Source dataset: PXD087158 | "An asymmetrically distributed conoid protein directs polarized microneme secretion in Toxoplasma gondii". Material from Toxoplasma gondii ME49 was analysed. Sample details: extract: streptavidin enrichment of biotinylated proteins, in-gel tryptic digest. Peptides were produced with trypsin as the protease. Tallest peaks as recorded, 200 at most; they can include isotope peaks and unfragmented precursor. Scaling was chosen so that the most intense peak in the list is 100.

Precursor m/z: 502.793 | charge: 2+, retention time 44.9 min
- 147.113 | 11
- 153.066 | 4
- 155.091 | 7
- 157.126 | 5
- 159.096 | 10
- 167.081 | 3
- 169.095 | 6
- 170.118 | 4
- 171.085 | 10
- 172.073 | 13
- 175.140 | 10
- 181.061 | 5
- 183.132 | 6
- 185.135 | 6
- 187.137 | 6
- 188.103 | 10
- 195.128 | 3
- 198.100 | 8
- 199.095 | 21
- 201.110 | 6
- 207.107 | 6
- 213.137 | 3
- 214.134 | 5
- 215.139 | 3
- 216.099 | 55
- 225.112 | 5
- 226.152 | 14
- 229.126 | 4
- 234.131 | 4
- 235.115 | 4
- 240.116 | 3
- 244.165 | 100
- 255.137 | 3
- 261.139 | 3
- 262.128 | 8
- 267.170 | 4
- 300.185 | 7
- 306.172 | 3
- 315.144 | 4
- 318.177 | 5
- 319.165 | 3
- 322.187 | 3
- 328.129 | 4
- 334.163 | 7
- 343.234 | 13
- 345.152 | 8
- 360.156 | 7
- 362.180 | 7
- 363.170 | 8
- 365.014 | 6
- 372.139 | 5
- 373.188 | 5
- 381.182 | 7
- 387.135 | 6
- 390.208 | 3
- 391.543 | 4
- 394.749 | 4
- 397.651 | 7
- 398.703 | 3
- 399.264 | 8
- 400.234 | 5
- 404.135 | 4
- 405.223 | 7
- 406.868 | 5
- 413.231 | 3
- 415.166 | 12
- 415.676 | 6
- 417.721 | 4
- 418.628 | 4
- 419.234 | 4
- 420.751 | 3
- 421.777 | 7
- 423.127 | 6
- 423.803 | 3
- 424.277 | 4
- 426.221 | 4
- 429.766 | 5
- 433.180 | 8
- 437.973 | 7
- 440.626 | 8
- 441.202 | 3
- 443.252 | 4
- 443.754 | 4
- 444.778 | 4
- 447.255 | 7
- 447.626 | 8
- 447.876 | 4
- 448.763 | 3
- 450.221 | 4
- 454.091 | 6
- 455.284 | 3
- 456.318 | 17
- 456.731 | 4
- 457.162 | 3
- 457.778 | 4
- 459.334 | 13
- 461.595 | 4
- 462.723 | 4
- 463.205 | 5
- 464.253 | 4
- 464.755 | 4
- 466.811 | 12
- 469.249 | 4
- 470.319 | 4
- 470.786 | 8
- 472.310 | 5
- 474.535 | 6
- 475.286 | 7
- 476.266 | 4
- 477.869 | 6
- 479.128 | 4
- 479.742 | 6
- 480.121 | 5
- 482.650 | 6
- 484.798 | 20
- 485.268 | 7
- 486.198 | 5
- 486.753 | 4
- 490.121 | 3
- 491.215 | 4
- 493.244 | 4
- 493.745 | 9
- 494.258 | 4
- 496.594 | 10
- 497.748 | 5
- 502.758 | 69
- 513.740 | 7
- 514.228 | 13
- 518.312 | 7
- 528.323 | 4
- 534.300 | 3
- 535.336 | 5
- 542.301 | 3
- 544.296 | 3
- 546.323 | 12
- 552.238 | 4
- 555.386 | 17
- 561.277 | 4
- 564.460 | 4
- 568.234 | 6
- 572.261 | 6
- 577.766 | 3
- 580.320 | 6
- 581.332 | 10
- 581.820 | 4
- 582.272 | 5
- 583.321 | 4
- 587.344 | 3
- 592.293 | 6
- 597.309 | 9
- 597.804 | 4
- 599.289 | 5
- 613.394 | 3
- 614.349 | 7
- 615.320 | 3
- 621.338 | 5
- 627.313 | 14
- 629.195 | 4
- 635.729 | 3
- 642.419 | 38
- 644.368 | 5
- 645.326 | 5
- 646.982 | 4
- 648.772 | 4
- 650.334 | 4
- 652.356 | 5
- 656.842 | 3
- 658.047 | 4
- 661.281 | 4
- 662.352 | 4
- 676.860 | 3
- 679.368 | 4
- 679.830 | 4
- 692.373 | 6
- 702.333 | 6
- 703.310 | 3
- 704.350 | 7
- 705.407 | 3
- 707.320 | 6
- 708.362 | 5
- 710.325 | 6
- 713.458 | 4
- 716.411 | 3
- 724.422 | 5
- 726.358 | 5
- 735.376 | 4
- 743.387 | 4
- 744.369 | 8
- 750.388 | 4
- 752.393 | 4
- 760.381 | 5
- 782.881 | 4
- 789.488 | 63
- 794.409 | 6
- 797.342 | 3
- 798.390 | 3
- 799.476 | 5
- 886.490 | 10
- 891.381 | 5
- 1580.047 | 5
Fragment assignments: 147.11: y1+, 244.17: y2+, 343.23: y3+, 456.32: y4+, 555.39: y5+, 642.42: y6+, 789.49: y7+, 216.10: b2+, 363.17: b3+, 662.35: b6+, 345.15: b3-H2O+, 645.33: b6-NH3+, 188.10: a2+, 399.26: internal-SVLV
Putative peptide: TNFSVLVPK (firm, 99%)
Modified residues: none | Elemental formula: C47H77N11O13 | Cleavages seen: 7 of 8 | Observed mass: 1003.571 Da | Order not shown by the fragments: T1-N2